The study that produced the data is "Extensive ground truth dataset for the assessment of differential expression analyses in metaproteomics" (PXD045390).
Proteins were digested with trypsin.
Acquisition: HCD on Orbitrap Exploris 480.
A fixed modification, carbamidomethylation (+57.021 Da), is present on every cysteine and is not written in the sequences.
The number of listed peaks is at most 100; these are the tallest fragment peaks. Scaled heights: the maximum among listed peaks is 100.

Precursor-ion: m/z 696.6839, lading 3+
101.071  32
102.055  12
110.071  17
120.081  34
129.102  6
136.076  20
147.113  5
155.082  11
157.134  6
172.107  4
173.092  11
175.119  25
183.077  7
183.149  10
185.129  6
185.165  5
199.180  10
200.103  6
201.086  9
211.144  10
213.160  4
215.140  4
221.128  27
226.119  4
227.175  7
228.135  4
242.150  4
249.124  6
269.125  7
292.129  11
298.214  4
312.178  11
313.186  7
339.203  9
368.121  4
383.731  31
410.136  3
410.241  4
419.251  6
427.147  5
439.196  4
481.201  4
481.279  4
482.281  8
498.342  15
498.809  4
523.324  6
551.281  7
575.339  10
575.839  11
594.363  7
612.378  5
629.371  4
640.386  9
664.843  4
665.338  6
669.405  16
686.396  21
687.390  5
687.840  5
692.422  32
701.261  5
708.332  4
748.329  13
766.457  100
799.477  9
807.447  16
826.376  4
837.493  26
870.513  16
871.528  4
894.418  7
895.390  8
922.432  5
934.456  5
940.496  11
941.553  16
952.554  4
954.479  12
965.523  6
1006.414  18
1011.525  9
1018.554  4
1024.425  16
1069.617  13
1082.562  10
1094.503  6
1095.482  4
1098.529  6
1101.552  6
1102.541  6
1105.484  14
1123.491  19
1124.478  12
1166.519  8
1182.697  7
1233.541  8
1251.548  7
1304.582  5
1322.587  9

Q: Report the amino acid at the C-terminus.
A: R (arginine).

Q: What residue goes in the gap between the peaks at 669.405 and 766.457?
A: The gap amounts to 97.052; the matching residue is proline (P) at residue mass 97.053.

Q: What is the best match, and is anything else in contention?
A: EAEDVLHDDVQAPGNPLLR
Certainty: 99%

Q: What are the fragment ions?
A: imm(Q) (101.071) | a1+ (102.055) | imm(H) (110.071) | a2+ (173.092) | y1+ (175.119) | b2-H2O+ (183.077) | b2+ (201.086) | internal APG (226.119) | internal PGN (269.125) | internal HDD (368.121) | y7++ (383.731) | y8++ (419.251) | b4-H2O+ (427.147) | internal LHDD (481.201) | y4+ (498.342) | y5+ (612.378) | y6+ (669.405) | y7+ (766.457) | y8+ (837.493) | b9-H2O+ (1006.414) | b9+ (1024.425) | b10-H2O+ (1105.484) | b10+ (1123.491) | b11-H2O+ (1233.541) | b11+ (1251.548) | b12-H2O+ (1304.582) | b12+ (1322.587)
Likely interfering peptide: IPIQAAIGGNVIAR/2 at m/z 696.92, with b2+ (211.144) | b5+ (523.324) | b6+ (594.363) | y6+ (629.371) | y7+ (686.396) | y8+ (799.477) | y9+ (870.513) | y10+ (941.553) | y11+ (1069.617) | y12+ (1182.697)